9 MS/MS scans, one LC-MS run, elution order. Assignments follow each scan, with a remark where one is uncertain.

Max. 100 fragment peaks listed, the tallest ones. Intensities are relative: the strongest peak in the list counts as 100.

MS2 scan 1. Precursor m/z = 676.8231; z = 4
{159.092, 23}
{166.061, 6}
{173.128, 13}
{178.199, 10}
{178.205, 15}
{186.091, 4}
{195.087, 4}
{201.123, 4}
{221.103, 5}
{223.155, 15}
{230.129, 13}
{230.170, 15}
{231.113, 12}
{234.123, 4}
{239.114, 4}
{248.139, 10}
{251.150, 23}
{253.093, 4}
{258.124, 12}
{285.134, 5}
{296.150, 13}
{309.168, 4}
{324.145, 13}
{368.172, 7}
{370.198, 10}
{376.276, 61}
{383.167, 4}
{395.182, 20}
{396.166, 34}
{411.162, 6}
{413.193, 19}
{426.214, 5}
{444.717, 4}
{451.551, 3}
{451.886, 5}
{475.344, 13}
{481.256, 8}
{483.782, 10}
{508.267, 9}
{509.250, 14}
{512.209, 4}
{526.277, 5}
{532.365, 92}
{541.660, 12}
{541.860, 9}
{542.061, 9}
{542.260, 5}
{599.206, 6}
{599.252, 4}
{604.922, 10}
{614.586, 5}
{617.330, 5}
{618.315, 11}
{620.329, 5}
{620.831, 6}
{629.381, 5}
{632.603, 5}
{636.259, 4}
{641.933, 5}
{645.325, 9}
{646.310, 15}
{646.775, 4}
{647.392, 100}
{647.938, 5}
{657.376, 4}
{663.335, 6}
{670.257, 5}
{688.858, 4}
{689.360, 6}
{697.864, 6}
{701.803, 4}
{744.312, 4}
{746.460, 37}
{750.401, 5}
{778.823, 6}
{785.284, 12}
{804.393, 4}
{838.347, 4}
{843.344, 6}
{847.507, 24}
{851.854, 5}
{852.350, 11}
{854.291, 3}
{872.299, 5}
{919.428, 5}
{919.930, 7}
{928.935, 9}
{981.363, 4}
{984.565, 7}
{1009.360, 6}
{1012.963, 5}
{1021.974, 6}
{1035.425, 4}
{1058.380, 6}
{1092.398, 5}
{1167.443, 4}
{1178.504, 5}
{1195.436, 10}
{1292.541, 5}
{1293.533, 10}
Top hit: QFHLHWGSSDDHGSEHTVDGVK[TMT6plex]
Estimated confidence: firm
Formula: C115[13C]4H171N34[15N]O38
Bonds covered: 12 of 21
Interpreted peaks: Imm-W (159.092); int TV-CO (173.128); int HG (195.087); int TV (201.123); int HT-H2O (221.103); int HL-CO (223.155); tag ion (230.170); int HT (239.114); a2 (248.139); int HL (251.150); int DH (253.093); b2-H2O (258.124); int FH (285.134); int HW-CO (296.150); int HW (324.145); y1 (376.276); b3-H2O (395.182); b3-NH3 (396.166); int HGSE (411.162); b3 (413.193); b7-H2O^2 (444.717); y2 (475.344); y7-H2O^2 (483.782); b4-H2O (508.267); b4-NH3 (509.250); b4 (526.277); y3 (532.365); y13^3 (542.260); y10-H2O^2 (620.329); y10-H2O^2 M+1 (620.831); y4-H2O (629.381); b5-H2O (645.325); b5-NH3 (646.310); b11-H2O^2 (646.775); y4 (647.392); b5 (663.335); y11-H2O^2 (688.858); y11-H2O^2 M+1 (689.360); y11^2 (697.864); b13-NH3^2 (744.312); y5 (746.460); y6 (847.507); b15-H2O^2 (851.854); b15-NH3^2 (852.350); y16-H2O^2 (919.428); y16-H2O^2 M+1 (919.930); y7 (984.565); y17-NH3^2 (1012.963); b10-NH3 (1178.504); b11-H2O (1292.541); b11-NH3 (1293.533)

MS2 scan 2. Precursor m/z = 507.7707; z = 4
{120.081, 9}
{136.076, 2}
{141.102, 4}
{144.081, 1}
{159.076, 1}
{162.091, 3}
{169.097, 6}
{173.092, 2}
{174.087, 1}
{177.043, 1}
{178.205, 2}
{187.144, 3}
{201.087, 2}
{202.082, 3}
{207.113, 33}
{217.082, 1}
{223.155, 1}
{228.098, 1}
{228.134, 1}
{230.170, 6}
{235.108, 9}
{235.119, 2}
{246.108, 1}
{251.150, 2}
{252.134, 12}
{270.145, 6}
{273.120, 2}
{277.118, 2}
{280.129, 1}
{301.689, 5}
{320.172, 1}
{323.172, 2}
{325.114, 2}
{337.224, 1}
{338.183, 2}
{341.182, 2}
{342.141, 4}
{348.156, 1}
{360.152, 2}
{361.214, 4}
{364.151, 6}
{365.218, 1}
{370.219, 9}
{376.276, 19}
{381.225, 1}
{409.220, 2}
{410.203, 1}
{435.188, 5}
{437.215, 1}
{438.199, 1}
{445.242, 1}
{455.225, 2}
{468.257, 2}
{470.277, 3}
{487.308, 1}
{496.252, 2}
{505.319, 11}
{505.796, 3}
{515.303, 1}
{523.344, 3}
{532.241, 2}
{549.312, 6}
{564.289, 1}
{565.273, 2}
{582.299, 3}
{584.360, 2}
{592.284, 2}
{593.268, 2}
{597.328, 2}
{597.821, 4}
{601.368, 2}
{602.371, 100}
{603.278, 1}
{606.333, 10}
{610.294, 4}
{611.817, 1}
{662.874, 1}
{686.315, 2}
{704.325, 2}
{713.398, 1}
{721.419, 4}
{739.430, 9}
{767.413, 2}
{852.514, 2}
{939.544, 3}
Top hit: SFEAPATINSASLHPEK[TMT6plex]
Estimated confidence: firm
Formula: C87[13C]4H143N22[15N]O29
Bonds covered: 15 of 16
Interpreted peaks: Imm-F (120.081); int AP-CO (141.102); int SA (159.076); int AP (169.097); int AT (173.092); int NS-CO (174.087); int EA (201.087); int NS (202.082); a2 (207.113); int LH-CO (223.155); int SAS-H2O (228.098); int IN (228.134); tag ion (230.170); b2 (235.108); int HP (235.119); int SAS (246.108); int LH (251.150); int PAT-H2O (252.134); int PAT (270.145); int NSA (273.120); int FE (277.118); y3^2 (301.689); int SLH-H2O (320.172); int SLH (338.183); int APAT (341.182); int FEA (348.156); int NSAS (360.152); y4-H2O^2 (361.214); b3 (364.151); y4^2 (370.219); y1 (376.276); int ASLH (409.220); b4 (435.188); y6^2 (470.277); y2-H2O (487.308); y2 (505.319); y7^2 (505.796); b5 (532.241); y8^2 (549.312); y3-H2O (584.360); y9-H2O^2 (597.328); y9-NH3^2 (597.821); y3 (602.371); b6 (603.278); y9^2 (606.333); y10^2 (662.874); b7-H2O (686.315); b7 (704.325); y11^2 (713.398); y4-H2O (721.419); y4 (739.430); y5 (852.514); y6 (939.544)

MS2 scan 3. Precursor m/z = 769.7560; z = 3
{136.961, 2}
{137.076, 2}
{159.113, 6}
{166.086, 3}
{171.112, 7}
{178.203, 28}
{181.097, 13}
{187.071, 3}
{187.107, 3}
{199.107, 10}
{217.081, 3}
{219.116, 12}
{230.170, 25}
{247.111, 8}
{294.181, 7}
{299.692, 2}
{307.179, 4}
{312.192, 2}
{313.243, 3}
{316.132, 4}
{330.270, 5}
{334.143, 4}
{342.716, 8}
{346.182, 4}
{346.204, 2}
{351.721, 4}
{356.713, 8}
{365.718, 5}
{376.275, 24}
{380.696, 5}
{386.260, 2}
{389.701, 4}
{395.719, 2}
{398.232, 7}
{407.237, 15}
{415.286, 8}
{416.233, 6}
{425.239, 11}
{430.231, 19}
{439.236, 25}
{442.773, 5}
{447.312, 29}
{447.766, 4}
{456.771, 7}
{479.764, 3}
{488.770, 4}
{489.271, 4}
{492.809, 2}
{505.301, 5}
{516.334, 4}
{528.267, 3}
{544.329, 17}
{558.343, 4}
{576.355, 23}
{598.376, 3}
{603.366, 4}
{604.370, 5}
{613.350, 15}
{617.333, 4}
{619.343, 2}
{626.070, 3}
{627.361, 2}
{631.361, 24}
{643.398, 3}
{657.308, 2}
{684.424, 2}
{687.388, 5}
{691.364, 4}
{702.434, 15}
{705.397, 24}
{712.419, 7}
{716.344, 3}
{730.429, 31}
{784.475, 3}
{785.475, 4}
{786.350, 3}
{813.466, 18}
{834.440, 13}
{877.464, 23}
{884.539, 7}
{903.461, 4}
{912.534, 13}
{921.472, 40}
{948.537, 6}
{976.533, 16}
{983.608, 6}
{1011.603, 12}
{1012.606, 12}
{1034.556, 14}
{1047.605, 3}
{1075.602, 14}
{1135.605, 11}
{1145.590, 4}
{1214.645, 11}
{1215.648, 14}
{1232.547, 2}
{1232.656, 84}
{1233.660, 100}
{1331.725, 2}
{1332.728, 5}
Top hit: K[TMT6plex]GESVM[Oxidation]VVPTLSEEEAK[TMT6plex]
Estimated confidence: firm
Formula: C94[13C]8H173N21[15N]2O34S
Bonds covered: 15 of 16
Interpreted peaks: int SV-CO (159.113); int PT-CO (171.112); int PT-H2O (181.097); int GE (187.071); int SV (187.107); int PT (199.107); int ES (217.081); int VM[Oxidation]-CO (219.116); tag ion (230.170); int VM[Oxidation] (247.111); int PTL-H2O (294.181); b4-H2O^2 (307.179); int PTL (312.192); int SVM[Oxidation]-H2O (316.132); a1 (330.270); int SVM[Oxidation] (334.143); b5-H2O^2 (356.713); b5^2 (365.718); y1 (376.275); b2 (415.286); b6-H2O^2 (430.231); b6^2 (439.236); y2 (447.312); b7-H2O^2 (479.764); b7^2 (488.770); b7^2 M+1 (489.271); a3 (516.334); int PTLSE (528.267); b3 (544.329); y3-H2O (558.343); y3 (576.355); a4 (603.366); b4-H2O (613.350); b4 (631.361); int PTLSEE (657.308); y4-H2O (687.388); a5 (702.434); y4 (705.397); b5-H2O (712.419); b5 (730.429); b6-CH4SO (813.466); y5 (834.440); b6 (877.464); y6-H2O (903.461); b7-CH4SO (912.534); y6 (921.472); a7 (948.537); b7 (976.533); b8-CH4SO (1011.603); b8-CH4SO M+1 (1012.606); y7 (1034.556); a8 (1047.605); b8 (1075.602); y8 (1135.605); y9-H2O (1214.645); y9-H2O M+1 (1215.648); y9 (1232.656); y9 M+1 (1233.660); y10 (1331.725)

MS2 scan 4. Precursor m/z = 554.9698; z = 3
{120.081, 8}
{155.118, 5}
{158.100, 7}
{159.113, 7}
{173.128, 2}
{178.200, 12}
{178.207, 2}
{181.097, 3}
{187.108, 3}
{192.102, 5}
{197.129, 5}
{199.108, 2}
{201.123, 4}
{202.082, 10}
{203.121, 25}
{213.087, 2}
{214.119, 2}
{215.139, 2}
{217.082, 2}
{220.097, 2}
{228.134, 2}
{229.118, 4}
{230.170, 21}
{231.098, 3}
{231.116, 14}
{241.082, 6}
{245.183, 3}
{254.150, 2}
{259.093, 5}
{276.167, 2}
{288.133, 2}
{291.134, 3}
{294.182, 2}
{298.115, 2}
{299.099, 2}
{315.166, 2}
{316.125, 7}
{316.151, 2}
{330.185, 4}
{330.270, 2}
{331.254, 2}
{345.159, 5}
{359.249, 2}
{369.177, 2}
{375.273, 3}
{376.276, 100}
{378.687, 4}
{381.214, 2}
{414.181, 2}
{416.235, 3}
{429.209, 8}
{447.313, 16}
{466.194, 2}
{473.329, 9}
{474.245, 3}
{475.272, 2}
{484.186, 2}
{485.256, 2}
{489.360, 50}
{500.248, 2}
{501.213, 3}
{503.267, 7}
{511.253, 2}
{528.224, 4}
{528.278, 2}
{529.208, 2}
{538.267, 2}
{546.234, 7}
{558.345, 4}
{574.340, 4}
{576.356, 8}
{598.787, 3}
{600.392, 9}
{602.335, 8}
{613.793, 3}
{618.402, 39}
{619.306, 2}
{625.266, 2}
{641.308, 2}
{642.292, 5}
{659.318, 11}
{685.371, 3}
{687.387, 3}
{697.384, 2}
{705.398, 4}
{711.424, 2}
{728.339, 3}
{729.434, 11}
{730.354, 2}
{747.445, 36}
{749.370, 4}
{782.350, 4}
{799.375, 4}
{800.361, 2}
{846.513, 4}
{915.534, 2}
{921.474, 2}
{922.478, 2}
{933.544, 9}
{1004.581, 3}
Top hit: MVNSNLASVEELK[TMT6plex]
Estimated confidence: firm
Formula: C68[13C]4H124N17[15N]O24S
Bonds covered: 10 of 12
Interpreted peaks: int SV-CO (159.113); int SV (187.108); int VE-CO (201.123); int NS (202.082); a2 (203.121); int VN (214.119); int NL (228.134); int VE (229.118); tag ion (230.170); int EE-CO (231.098); b2 (231.116); int EE-H2O (241.082); y2^2 (245.183); int EE (259.093); int NSN-H2O (298.115); int SNL (315.166); int NSN (316.125); int SVE (316.151); b3 (345.159); y1-NH3 (359.249); y1 (376.276); b4-H2O (414.181); int NSNL (429.209); y2 (489.360); b5-H2O (528.224); b5-NH3 (529.208); b5 (546.234); y3-H2O (600.392); y3 (618.402); b6-H2O (641.308); b6-NH3 (642.292); b6 (659.318); y4-H2O (729.434); b7 (730.354); y4 (747.445); b8-H2O (799.375); b8-NH3 (800.361); y5 (846.513); y6-H2O (915.534); y6 (933.544); y7 (1004.581)

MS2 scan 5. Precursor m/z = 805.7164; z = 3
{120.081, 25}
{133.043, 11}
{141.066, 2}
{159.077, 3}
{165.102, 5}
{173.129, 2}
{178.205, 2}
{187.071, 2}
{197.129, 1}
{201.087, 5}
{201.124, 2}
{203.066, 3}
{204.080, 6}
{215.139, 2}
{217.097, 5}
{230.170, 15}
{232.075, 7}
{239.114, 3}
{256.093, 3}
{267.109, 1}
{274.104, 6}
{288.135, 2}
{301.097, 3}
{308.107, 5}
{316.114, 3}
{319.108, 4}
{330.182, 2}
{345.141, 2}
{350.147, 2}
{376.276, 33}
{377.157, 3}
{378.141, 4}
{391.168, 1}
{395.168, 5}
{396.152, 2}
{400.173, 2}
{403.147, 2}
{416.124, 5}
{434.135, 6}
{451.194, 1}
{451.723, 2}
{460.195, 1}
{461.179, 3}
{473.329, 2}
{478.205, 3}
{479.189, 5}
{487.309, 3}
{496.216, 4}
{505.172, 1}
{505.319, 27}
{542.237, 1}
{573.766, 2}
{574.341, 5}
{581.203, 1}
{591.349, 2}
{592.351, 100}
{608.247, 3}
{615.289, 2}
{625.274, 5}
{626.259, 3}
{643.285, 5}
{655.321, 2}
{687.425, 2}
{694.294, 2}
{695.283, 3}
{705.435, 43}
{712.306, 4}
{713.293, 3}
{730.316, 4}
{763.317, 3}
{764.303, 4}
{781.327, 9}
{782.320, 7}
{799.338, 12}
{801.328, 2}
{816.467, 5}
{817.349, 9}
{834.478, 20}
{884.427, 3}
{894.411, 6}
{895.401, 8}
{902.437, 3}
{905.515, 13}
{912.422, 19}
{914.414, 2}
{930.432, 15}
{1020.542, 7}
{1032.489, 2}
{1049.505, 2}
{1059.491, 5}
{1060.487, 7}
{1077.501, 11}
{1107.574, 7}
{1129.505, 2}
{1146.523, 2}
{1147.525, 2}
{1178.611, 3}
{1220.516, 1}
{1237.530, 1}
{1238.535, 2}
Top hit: QEHTFSSLFC[Carbamidomethyl]ASDAEISEK[TMT6plex]
Estimated confidence: firm
Formula: C101[13C]4H160N25[15N]O37S
Bonds covered: 16 of 18
Interpreted peaks: Imm-F (120.081); Imm-C(cam) (133.043); int AS-H2O (141.066); int AS (159.077); int SL-CO (173.129); int DA (187.071); int AE (201.087); int SL (201.124); int SD (203.066); int C[Carbamidomethyl]A-CO (204.080); tag ion (230.170); int C[Carbamidomethyl]A (232.075); int HT (239.114); int ASD-H2O (256.093); int EH (267.109); int ASD (274.104); int C[Carbamidomethyl]AS-H2O (301.097); int FC[Carbamidomethyl] (308.107); int DAE (316.114); int C[Carbamidomethyl]AS (319.108); int ASDA (345.141); y1 (376.276); b3-H2O (377.157); b3-NH3 (378.141); b3 (395.168); b7-H2O^2 (400.173); int SDAE (403.147); int C[Carbamidomethyl]ASD (434.135); b4-H2O (478.205); b4-NH3 (479.189); y2-H2O (487.309); b4 (496.216); y2 (505.319); y3-H2O (574.341); y3 (592.351); a5 (615.289); b5-H2O (625.274); b5-NH3 (626.259); b5 (643.285); y4-H2O (687.425); y4 (705.435); b6-H2O (712.306); b6-NH3 (713.293); b6 (730.316); b7-H2O (799.338); y5-H2O (816.467); b7 (817.349); y5 (834.478); a8 (902.437); y6 (905.515); b8-H2O (912.422); b8 (930.432); y7 (1020.542); a9 (1049.505); b9-H2O (1059.491); b9-H2O M+1 (1060.487); b9 (1077.501); y8 (1107.574); y9 (1178.611); b10-NH3 (1220.516); b10 (1237.530); b10 M+1 (1238.535)

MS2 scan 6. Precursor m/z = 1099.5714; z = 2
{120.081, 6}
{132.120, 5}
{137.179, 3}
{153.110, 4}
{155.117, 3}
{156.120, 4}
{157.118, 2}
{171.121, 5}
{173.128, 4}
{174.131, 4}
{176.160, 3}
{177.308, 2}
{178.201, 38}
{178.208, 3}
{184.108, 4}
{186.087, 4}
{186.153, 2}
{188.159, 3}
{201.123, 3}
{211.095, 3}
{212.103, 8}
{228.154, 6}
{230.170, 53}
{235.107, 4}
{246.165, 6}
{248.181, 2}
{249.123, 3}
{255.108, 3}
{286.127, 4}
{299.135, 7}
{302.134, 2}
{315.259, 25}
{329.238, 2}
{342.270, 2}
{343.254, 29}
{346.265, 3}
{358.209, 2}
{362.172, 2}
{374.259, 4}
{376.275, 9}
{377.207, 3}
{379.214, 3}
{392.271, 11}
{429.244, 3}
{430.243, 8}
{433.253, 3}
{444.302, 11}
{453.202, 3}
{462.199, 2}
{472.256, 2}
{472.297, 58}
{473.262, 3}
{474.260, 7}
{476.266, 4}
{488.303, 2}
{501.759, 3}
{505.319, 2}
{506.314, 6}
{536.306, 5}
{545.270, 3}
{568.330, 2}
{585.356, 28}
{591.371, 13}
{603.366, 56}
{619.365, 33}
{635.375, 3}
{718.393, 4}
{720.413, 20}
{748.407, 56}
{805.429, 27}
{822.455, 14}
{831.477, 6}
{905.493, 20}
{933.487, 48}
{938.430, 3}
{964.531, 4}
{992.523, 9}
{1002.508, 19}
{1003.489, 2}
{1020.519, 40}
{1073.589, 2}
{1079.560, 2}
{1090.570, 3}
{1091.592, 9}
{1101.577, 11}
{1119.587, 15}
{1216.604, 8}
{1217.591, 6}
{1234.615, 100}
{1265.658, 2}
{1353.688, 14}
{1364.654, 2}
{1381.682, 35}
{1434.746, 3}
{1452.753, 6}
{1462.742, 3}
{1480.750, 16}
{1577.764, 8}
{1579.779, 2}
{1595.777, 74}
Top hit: no reliable match

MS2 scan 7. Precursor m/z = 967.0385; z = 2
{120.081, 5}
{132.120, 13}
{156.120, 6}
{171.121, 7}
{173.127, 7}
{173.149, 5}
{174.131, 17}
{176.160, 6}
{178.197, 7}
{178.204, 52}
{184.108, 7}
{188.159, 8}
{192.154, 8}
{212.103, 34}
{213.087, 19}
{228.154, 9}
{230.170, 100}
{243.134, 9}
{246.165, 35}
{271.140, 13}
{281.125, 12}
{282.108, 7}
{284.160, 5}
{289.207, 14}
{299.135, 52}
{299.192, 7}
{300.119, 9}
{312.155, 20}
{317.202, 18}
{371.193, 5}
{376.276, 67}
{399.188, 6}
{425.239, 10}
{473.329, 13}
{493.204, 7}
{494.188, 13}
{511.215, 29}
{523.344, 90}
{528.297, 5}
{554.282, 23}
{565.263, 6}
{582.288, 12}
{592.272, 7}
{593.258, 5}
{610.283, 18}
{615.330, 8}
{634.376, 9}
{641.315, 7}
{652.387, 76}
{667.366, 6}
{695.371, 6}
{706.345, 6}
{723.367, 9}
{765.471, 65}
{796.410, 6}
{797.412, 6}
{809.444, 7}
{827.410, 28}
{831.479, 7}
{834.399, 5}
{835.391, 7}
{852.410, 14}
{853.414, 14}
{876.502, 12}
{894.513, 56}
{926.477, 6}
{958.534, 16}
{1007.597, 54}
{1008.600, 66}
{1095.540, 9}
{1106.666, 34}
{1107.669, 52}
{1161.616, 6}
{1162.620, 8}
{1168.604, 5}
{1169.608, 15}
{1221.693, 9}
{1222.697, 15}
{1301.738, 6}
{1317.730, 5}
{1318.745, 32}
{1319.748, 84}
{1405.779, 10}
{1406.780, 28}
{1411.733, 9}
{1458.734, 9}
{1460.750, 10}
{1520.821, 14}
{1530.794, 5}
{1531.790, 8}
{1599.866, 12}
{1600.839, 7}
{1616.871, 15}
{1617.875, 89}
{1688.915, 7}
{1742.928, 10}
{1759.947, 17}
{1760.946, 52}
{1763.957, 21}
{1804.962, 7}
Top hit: not identified

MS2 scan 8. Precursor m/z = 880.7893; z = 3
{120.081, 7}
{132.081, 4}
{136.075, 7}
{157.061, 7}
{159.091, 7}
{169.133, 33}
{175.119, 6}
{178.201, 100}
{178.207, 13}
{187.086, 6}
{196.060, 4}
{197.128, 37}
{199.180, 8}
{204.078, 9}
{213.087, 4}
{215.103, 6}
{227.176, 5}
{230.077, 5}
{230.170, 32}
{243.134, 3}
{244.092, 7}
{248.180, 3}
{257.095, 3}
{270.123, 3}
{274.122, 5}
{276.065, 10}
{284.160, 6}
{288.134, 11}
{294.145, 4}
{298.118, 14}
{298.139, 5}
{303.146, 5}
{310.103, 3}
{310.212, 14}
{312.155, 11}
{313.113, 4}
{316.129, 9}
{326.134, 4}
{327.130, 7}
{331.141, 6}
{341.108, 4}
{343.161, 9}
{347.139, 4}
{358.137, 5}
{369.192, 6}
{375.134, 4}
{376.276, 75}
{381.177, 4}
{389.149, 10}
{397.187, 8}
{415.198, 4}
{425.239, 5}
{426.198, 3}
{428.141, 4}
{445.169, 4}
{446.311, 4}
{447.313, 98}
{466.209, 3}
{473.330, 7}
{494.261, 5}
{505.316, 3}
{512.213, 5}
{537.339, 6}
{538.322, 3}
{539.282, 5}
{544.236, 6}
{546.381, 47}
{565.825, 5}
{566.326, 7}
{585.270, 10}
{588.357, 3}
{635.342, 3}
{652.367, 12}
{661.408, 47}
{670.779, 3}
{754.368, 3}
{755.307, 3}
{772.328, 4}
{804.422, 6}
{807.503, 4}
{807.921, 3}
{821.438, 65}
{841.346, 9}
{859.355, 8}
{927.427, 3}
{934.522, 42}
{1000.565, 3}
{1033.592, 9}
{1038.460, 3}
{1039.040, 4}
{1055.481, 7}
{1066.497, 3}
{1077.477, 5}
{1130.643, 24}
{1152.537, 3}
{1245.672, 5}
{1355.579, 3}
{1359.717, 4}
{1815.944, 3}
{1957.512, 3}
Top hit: EWVDQNSPVLLNDPVLC[Carbamidomethyl]DVAK[TMT6plex]
Estimated confidence: firm
Formula: C114[13C]4H187N28[15N]O37S
Bonds covered: 15 of 20
Interpreted peaks: Imm-W (159.091); int PV-CO (169.133); int PV (197.128); int LL-CO (199.180); int DP (213.087); int VD (215.103); int LL (227.176); int ND (230.077); tag ion (230.170); int DQ (244.092); int LC[Carbamidomethyl] (274.122); int C[Carbamidomethyl]D (276.065); int SPV (284.160); a2 (288.134); b2-H2O (298.118); int PVL (310.212); int DPV (312.155); b2 (316.129); int NDP (327.130); int VDQ (343.161); int DQN (358.137); int C[Carbamidomethyl]DV (375.134); y1 (376.276); int LC[Carbamidomethyl]D (389.149); b3-H2O (397.187); b3 (415.198); int DPVL (425.239); int NDPV (426.198); int DQNS (445.169); y2 (447.313); b4-H2O (512.213); int PVLLN (537.339); y3 (546.381); y8^2 (565.825); int PVLC[Carbamidomethyl]D (585.270); int PVLLND (652.367); y4 (661.408); b6-NH3 (755.307); b6 (772.328); y5 (821.438); b7-H2O (841.346); b7 (859.355); y6 (934.522); y7 (1033.592); b9-NH3 (1038.460); b9 (1055.481); y8 (1130.643); y9 (1245.672); y10 (1359.717)

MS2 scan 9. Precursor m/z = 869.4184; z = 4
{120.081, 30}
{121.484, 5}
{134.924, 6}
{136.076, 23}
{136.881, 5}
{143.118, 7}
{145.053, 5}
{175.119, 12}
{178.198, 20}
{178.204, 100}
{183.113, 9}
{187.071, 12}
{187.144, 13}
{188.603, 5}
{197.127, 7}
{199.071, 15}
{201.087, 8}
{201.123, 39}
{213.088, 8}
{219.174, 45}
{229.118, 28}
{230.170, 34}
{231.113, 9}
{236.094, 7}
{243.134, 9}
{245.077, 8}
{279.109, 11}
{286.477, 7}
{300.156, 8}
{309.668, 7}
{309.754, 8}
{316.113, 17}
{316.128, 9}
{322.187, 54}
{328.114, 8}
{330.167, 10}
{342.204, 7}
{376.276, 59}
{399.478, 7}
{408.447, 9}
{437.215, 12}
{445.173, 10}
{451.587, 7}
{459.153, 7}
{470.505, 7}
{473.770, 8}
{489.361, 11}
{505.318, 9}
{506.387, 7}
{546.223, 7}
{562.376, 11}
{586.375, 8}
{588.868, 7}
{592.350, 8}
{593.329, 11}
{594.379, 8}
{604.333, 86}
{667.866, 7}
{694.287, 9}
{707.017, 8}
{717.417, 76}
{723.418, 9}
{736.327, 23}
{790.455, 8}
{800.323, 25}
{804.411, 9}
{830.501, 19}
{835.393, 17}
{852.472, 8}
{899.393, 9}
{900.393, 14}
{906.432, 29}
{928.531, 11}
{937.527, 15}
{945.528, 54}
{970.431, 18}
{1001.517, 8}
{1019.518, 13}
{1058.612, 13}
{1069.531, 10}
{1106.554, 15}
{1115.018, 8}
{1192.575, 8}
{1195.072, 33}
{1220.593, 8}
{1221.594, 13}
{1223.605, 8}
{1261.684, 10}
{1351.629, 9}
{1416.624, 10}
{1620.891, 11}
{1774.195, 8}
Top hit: K[TMT6plex]MDLIDLEDETIDAEVMNSLAVTM[Oxidation]DDFR
Estimated confidence: good
Formula: C144[13C]4H241N34[15N]O54S3
Bonds covered: 11 of 27
Interpreted peaks: Imm-F (120.081); y1 (175.119); tag ion (230.170); int IDA (300.156); int DAE (316.113); y2 (322.187); int TID (330.167); int DLI (342.204); y3 (437.215); b3 (604.333); b4 (717.417); y6-CH4SO (736.327); y6 (800.323); b5 (830.501); y7-CH4SO (835.393); y7 (899.393); y8-CH4SO (906.432); b6 (945.528); y8 (970.431); y9-CH4SO (1019.518); b7 (1058.612); y10-CH4SO (1106.554); y11-CH4SO (1220.593); y12-CH4SO (1351.629)

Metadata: The sample derives from Mus musculus. Recorded for this sample: run type: fraction series; material: liver; genotype: Hlcs floxed; time: 24 h fasted; tmt mix: eGFP-injected control and iCre-injected Hlcs liver knockout; fraction: 18. Protease: trypsin. Data were collected with HCD fragmentation on Orbitrap Fusion Lumos.